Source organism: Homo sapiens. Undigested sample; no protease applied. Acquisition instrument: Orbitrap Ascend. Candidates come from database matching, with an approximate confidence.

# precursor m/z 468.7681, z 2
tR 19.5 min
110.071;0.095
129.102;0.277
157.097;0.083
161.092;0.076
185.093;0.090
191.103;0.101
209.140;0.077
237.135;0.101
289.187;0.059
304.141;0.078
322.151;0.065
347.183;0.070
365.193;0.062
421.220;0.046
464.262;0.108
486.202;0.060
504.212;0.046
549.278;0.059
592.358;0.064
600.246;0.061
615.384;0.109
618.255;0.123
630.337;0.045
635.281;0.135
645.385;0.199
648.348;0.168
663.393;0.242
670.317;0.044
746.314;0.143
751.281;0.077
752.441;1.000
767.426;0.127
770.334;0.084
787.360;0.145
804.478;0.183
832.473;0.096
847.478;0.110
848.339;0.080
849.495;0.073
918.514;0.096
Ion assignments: 161.09 y2 +AA | 289.19 y3 +K | 615.38 y6 +VQV | 752.44 y7 +H | 849.50 y8 +P | 185.09 b2 +SP | 322.15 b3 +H | 421.22 b4 +V | 549.28 b5 +Q | 648.35 b6 +V | 847.48 b8 +KA | 832.47 y8-NH3 | 304.14 b3-H2O | 630.34 b6-H2O | 157.10 a2 | 209.14 int HV-CO | 237.14 int HV | 365.19 int HVQ | 464.26 int HVQV | 110.07 H immonium
Possible sequences:
1. SPHVQVKAA: 99%
Calculated mass: 935.5189 Da | Intensity explained: 52% | Source protein: SET domain-containing protein 4 (SETD4, Q9NVD3) | Location: 238-246 | Protein's organism: Homo sapiens | Precursor neutral mass: 935.522 Da | Order not fixed by the main ion series: none